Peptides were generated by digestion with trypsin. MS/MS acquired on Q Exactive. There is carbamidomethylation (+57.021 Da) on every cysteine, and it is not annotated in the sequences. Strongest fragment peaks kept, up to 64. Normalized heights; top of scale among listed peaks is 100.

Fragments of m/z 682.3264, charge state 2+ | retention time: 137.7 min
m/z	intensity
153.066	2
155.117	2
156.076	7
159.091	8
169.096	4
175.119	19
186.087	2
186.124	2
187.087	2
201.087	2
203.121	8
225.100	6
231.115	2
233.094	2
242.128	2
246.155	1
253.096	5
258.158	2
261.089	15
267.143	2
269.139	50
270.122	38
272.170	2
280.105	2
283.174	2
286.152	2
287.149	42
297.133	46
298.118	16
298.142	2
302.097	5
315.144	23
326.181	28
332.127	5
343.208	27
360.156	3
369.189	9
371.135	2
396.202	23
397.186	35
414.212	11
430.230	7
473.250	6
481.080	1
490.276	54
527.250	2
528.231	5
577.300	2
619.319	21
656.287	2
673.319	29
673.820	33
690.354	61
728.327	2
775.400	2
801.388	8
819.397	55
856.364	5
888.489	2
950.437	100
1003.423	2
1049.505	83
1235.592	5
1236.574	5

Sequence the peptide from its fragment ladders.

Given a precursor m/z of 682.3264 and a charge of 2+, the neutral mass equals 1362.638 Da.

y ladder (C-terminus first), start = water + proton (19.018):
y1 175.119: +156.101 = R
y2 246.155: +71.036 = A
y3 343.208: +97.053 = P
y4 490.276: +147.068 = F
y5 619.319: +129.043 = E
y6 690.354: +71.035 = A
y7 819.397: +129.043 = E
y8 950.437: +131.040 = M
y9 1049.505: +99.068 = V
y10 1235.592: +186.087 = W
The gap from the last y ion to the whole peptide (MH+) is 128.05, which corresponds to Q

Beginning at a proton (1.007), read the b ions from the N-terminus:
b2 315.144: +314.137 = a gap that may be Q + W (this step gives no order)
b3 414.212: +99.068 = V

The peptide in the match is QWVMEAEFPAR, at 1362.639 Da by calculation.

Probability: 99%
Peak annotations: y1 (175.119), y2 (246.155), y3 (343.208), y4 (490.276), y5 (619.319), y6 (690.354), y7 (819.397), y8 (950.437), y9 (1049.505), y10 (1235.592), b2 (315.144), b3 (414.212), y3-NH3 (326.181), y4-NH3 (473.250), y7-H2O (801.388), b2-H2O (297.133), b2-NH3 (298.118), b3-H2O (396.202), b3-NH3 (397.186), b4-NH3 (528.231), b5-H2O (656.287), b7-H2O (856.364), b8-H2O (1003.423), a2 (287.149), prec-H2O(2+) (673.319), int(PA) (169.096), int(EA) (201.087), int(VM-CO) (203.121), int(VM) (231.115), int(ME-CO) (233.094), int(WV-CO) (258.158), int(ME) (261.089), int(WV) (286.152), int(MEA) (332.127), int(VME) (360.156), immonium W (159.091), prec-H2O(2+) M+1 (673.820)